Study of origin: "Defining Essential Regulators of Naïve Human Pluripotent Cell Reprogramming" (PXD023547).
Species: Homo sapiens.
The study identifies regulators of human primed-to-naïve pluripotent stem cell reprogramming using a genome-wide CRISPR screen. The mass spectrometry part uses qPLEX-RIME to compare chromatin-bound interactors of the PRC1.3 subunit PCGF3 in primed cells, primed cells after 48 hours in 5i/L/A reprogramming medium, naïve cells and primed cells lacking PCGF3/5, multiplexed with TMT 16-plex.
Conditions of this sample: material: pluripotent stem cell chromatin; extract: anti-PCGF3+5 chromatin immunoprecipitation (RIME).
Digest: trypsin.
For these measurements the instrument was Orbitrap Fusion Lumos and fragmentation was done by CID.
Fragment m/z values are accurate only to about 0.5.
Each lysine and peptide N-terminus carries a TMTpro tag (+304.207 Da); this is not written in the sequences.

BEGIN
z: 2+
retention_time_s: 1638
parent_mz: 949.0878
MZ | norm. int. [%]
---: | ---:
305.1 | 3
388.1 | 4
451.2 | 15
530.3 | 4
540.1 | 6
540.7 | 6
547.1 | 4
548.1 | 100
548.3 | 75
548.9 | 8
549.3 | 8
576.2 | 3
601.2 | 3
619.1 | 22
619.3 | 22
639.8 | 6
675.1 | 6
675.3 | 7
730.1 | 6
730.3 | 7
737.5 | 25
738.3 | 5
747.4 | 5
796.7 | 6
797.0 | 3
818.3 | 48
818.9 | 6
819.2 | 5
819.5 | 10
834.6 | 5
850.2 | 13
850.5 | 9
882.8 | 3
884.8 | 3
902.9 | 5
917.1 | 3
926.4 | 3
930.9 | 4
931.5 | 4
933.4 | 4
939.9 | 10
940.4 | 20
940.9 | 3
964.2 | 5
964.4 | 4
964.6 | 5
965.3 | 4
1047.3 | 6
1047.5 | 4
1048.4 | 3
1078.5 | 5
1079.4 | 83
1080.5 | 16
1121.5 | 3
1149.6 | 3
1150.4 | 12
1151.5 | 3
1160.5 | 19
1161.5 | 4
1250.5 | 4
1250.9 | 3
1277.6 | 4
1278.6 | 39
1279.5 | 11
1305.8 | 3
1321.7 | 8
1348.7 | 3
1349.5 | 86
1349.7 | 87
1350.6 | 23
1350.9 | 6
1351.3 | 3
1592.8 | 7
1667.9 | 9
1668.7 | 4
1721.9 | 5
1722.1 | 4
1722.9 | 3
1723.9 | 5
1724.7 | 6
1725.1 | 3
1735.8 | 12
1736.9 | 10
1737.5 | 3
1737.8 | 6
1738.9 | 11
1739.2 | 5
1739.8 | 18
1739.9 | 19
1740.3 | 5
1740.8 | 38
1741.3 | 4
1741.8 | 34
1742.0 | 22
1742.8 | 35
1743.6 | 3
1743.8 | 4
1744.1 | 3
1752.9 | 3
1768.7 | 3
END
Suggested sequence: KLNDAQAPK 0.99
Molecular formula: C66[13C]21H148N16[15N]6O23 | Mass error: -0.2 ppm | Matched intensity: 46% | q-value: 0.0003 | Protein: Immunoglobulin G-binding protein A (spa, P38507) | Species: Staphylococcus aureus | Precursor neutral mass: 1896.161 Da
Interpreted peaks: {"548.1": "y2", "1349.7": "b7", "1079.4": "b4", "818.3": "y5", "1278.6": "b6", "737.5": "b1", "1350.6": "b7+i", "619.1": "y3", "1160.5": "y8", "1080.5": "b4+i", "451.2": "y1", "850.2": "b2", "1150.4": "b5", "1279.5": "b6+i", "939.9": "prec-H2O^2", "1321.7": "a7", "730.3": "y4-NH3", "1047.3": "y7", "747.4": "y4", "964.6": "b3", "1161.5": "y8+i", "933.4": "y6", "530.3": "y2-H2O", "601.2": "y3-H2O", "1151.5": "b5+i"}